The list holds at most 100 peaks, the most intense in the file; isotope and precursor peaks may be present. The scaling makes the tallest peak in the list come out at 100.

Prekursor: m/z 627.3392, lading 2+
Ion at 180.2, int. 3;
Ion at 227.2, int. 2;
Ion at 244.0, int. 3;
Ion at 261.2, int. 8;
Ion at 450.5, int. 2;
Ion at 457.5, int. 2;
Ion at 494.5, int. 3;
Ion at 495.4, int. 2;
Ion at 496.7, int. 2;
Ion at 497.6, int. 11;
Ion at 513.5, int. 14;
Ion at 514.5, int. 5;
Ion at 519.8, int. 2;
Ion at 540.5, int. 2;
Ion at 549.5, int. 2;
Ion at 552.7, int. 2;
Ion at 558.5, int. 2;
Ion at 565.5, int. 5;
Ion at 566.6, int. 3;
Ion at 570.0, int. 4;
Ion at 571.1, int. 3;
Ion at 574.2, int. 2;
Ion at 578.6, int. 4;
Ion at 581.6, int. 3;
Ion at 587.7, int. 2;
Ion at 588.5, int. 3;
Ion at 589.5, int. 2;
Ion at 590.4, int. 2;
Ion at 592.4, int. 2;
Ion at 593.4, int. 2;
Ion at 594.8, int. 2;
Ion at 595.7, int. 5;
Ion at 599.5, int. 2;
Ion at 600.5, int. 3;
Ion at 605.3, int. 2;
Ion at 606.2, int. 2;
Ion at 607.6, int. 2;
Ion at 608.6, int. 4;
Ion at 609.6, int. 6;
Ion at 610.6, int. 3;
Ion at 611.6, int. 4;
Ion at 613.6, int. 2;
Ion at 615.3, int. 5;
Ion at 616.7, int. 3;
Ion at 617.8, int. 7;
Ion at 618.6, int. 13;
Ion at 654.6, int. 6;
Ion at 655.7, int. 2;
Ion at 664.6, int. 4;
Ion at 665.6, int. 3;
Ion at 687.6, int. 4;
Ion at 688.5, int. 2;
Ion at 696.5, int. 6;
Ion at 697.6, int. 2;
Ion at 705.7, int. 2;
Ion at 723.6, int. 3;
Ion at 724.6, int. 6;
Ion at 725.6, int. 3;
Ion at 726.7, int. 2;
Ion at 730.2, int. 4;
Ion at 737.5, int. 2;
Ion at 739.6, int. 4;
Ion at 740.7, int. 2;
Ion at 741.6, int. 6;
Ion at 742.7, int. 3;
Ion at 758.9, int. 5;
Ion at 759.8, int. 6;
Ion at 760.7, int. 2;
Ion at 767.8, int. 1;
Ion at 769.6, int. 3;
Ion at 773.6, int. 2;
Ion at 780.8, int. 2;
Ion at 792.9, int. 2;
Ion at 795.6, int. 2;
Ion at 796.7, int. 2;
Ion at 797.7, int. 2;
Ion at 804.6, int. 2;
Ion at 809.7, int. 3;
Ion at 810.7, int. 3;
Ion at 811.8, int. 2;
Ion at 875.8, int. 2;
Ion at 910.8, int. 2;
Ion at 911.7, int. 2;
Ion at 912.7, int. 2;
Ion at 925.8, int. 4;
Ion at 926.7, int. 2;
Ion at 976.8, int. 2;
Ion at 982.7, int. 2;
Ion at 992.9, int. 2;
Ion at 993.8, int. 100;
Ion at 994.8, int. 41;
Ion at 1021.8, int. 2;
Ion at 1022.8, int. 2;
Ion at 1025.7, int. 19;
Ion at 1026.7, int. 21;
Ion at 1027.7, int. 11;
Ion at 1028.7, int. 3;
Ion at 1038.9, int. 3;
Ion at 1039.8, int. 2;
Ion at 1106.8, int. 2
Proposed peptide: LM[Oxidation]PSIFVAFGR (confidence 0.98)
Modified residues: oxidation on M2
Calculated monoisotopic mass: 1252.6638 Da
Precursor error: +0.0 ppm
Matched intensity: 40%
Backbone bonds with an ion: 5 of 10
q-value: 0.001
Measured neutral mass: 1252.664 Da
Marked peaks:
450.5: y4
549.5: y5
696.5: y6
809.7: y7
993.8: y9
497.6: y9^2
261.2: b2
540.5: b5-18
687.6: b6-18
618.6: p-18^2
688.5: b6-18 iso1
697.6: y6 iso1
994.8: y9 iso1

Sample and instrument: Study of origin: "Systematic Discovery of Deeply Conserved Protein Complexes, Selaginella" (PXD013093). Taxonomy: Selaginella moellendorffii. The sample: run type: fraction series; material: green tissue; extract: native protein extract, size exclusion chromatography; fraction: SEC fraction 20. Peptides were generated by digestion with trypsin. The measurements were made on Orbitrap Fusion Lumos. Fragment tolerance: 0.5 m/z.